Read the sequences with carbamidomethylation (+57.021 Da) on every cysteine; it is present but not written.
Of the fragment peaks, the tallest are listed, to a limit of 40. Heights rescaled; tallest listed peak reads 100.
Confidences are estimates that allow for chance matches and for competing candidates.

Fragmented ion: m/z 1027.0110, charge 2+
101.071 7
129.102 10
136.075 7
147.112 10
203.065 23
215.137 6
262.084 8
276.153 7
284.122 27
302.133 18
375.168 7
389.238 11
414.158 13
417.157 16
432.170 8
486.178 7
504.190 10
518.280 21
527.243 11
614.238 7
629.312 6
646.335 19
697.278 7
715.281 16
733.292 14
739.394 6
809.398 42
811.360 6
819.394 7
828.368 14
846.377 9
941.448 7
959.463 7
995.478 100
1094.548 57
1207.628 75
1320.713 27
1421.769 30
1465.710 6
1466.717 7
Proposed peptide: DSVDSQTILVWYQELEK [very strong, 99%]
Mods: none
Elemental formula: C92H141N21O32
Precursor error: +1.1 ppm
Cleavages seen: 15 of 16
Protein match: Histidine--tRNA ligase, cytoplasmic (AXG93_3415s1320, A0A176WGV7)
Residues: 517-533
Residues whose order the peaks leave open: D1-S2
Assigned peaks:
101.071 7 Q immonium
129.102 10 y1-H2O
136.075 7 Y immonium
147.112 10 y1
203.065 23 b2
215.137 6 internal TI
262.084 8 none
276.153 7 y2
284.122 27 b3-H2O
302.133 18 b3
375.168 7 none
389.238 11 y3
414.158 13 none
417.157 16 b4
432.170 8 internal DSQT
486.178 7 b5-H2O
504.190 10 b5
518.280 21 y4
527.243 11 none
614.238 7 b6-H2O
629.312 6 y5-NH3
646.335 19 y5
697.278 7 none
715.281 16 b7-H2O
733.292 14 b7
739.394 6 none
809.398 42 y6
811.360 6 none
819.394 7 none
828.368 14 b8-H2O
846.377 9 b8
941.448 7 b9-H2O
959.463 7 b9
995.478 100 y7
1094.548 57 y8
1207.628 75 y9
1320.713 27 y10
1421.769 30 y11
1465.710 6 none
1466.717 7 none

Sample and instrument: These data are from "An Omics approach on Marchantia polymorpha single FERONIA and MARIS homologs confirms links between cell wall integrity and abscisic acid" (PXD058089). Sampled organism(s): Marchantia polymorpha. The sample: run type: fraction series; material: thallus with rhizoids; pooled conditions: Tak-1, Tak-2, Mpfer-1, Mpmri-1; extract: strong cation exchange fractionation; fraction: SCX fraction 5. enzyme=trypsin. Setup: Q Exactive Plus, HCD.